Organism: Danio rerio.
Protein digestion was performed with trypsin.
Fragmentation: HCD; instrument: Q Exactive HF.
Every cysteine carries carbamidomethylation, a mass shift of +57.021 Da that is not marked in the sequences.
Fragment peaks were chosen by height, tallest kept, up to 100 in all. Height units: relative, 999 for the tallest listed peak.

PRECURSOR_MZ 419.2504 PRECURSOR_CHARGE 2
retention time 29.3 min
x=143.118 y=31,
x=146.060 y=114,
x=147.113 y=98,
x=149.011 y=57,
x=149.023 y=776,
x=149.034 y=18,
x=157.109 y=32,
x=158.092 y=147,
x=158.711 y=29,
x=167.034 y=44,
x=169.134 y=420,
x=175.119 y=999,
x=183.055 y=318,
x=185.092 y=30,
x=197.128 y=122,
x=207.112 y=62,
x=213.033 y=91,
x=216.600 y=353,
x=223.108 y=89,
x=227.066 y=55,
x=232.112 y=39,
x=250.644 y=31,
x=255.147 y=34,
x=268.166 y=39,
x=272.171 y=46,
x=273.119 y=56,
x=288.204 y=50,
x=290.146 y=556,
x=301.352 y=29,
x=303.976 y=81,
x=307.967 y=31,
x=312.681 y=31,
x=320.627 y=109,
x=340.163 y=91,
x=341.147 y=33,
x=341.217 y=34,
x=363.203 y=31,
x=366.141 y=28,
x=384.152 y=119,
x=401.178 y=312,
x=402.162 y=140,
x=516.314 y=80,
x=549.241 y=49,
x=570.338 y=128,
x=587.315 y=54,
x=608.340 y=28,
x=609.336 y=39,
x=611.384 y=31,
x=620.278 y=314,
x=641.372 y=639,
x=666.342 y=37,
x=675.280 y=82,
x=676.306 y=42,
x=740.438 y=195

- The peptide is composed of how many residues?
  Number of residues: 8.

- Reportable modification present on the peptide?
  None to report.

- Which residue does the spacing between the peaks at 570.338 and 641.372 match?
  That is a gap of 71.034, so it matches alanine (A) (residue mass 71.037).

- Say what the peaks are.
  175.119 [y1 +R], 272.171 [y2 +P], 570.338 [y5 +GQL], 641.372 [y6 +A], 740.438 [y7 +V], 197.128 [b2 +PV], 268.166 [b3 +A], 157.109 [y1-18], 158.092 [y1-17], 255.147 [y2-17], 312.681 [y6-17(2+)], 169.134 [a2]

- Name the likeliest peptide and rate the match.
  PVAGQLPR - probable

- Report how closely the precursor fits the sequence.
  Calc. m/z 419.2507, error -0.7 ppm.

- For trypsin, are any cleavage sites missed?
  No missed cleavages.

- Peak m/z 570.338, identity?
  What appears at m/z 570.338 is y5, namely the last 5 residues (GQLPR), charge 1+.